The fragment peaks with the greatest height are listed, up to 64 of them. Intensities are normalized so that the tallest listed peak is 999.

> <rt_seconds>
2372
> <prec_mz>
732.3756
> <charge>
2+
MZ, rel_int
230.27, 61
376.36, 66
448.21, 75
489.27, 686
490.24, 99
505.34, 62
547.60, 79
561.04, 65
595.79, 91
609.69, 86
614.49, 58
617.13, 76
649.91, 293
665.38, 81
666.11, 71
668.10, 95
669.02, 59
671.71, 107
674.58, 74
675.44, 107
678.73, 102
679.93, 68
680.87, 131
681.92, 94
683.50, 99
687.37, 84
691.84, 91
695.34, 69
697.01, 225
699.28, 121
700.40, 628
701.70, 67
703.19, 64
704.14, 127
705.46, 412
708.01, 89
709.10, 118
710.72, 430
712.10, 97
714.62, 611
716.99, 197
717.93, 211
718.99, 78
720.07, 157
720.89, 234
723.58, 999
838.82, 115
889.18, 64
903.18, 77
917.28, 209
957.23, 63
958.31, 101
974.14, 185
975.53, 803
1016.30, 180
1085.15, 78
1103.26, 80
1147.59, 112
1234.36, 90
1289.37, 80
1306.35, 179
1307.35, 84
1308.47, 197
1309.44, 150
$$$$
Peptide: [+229.1629]-SGDQNWVSVSR
Conf.: confident
Close rivals: n/a
Chemical formula: C59[13C]4H99N18[15N]O21 | Matched intensity: 26% | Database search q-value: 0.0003 | Source protein: Bromodomain-containing protein 8 (BRD8, Q9H0E9) | Taxon: Homo sapiens
Fragment ions:
  448.21 y4
  489.27 b3
  490.24 b3 13C
  723.58 prec-H2O++
  975.53 y8
  1147.59 y10

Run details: Species of origin: Homo sapiens. Digest: trypsin. Measured on Orbitrap Fusion (CID). Fragments were measured at unit resolution, so match them within 0.5 m/z.